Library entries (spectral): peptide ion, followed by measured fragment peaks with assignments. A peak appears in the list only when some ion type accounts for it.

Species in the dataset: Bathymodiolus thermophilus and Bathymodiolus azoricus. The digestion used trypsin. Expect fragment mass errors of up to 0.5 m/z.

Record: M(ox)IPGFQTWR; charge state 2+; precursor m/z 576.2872
233.17=309 "a2"
261.21=176 "b2"
446.44=365 "y7++"
462.22=26 "y3"
544.45=45 "b5-H2O"
562.37=14 "b5"
590.40=21 "y4"
794.40=24 "y6"
891.52=999 "y7"
892.47=395 "y7 iso1"
Estimated probability: 0.99

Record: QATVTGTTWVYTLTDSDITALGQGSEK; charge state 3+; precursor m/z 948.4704
402.22=74 "y4-H2O"
548.44=66 "y5"
605.29=552 "y6"
606.35=160 "y6 iso1"
718.45=342 "y7"
719.55=185 "y7 iso1"
742.51=67 "b8-H2O"
762.65=108 "b14++"
789.51=206 "y8"
790.58=123 "y8 iso1"
890.51=205 "y9"
929.55=56 "b9-NH3"
977.87=314 "b18++"
1003.65=94 "y10"
1045.51=310 "b10"
1046.42=251 "b10 iso1"
1054.79=755 "b20-H2O++"
1063.79=247 "b20++"
1093.27=49 "y20++"
1118.64=49 "y11"
1120.46=999 "b21++"
1172.24=189 "y22++"
1190.65=53 "b11-H2O"
1191.62=62 "b11-NH3"
1223.01=230 "y23++"
1241.49=520 "b24++"
1291.69=62 "b12-H2O"
1404.75=123 "b13-H2O or y14-NH3"
Estimated probability: 0.99

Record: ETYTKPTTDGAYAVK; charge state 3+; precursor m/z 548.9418
362.41=168 "y7++"
472.49=379 "y13+++"
477.27=393 "b4-H2O"
478.34=108 "b4-H2O iso1"
480.37=187 "y4"
481.42=52 "y4 iso1"
511.95=292 "y10++"
519.30=255 "b9++"
576.01=999 "y11++"
605.36=81 "b5-H2O"
608.41=251 "y6"
609.47=92 "y6 iso1"
626.53=559 "y12++"
708.09=391 "y13++"
720.41=115 "b6"
723.46=264 "y7"
724.52=73 "y7 iso1"
758.45=106 "y14++"
Estimated probability: 0.99